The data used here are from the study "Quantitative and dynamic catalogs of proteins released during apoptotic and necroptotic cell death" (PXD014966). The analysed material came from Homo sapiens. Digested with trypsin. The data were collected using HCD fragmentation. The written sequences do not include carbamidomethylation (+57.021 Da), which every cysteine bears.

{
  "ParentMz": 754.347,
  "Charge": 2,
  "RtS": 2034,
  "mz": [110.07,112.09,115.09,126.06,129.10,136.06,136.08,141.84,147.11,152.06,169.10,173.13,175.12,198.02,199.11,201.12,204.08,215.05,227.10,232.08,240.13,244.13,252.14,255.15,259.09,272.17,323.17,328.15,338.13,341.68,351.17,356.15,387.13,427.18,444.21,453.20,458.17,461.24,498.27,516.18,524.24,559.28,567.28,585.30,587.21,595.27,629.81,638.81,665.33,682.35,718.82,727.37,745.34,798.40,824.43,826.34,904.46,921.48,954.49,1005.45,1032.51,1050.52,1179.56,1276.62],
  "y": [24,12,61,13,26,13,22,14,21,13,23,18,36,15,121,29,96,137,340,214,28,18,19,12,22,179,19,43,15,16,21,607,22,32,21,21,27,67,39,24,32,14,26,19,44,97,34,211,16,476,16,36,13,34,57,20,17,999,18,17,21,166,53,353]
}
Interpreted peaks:
y1 +R: 175.12
y2 +P: 272.17
y4 +PE: 498.27
y5 +S: 585.30
y6 +P: 682.35
y8 +AA: 824.43
y9 +P: 921.48
y9(2+): 461.24
y10 +E: 1050.52
y11 +E: 1179.56
y12 +P: 1276.62
y12(2+): 638.81
b2 +AC: 232.08
b4 +PE: 458.17
b5 +E: 587.21
b8 +PAA: 826.34
y2-NH3: 255.15
y6-NH3: 665.33
y9-NH3: 904.46
y10-H2O: 1032.51
y12-H2O(2+): 629.81
a2: 204.08
parent-H2O(2+): 745.34
int PA: 169.10
int PE-CO: 199.11
int PE: 227.10
int PAA: 240.13
int EE: 259.09
int PEE-H2O: 338.13
int PEE: 356.15
int CPE: 387.13
int EEPA: 427.18
int PEEP: 453.20
int CPEE: 516.18
int PEEPA: 524.24
int PEEPAA: 595.27
immonium R-NH3: 112.09
Assignment: ACPEEPAAPSPEPR
Probability: 99%
PTMs: only the fixed ones
Share of listed intensity explained: 86%
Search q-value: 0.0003
Protein match: Kelch repeat and BTB domain-containing protein 11 (KBTBD11, O94819)
Stretches of unproven order: A1-C2, P11-E12
Probably mixed in: AEAGPEGVAPAPEGEK, charge 2, m/z 754.87; its peaks: y1 147.11, y5 559.28, y7 727.37, y8 798.40, y10 954.49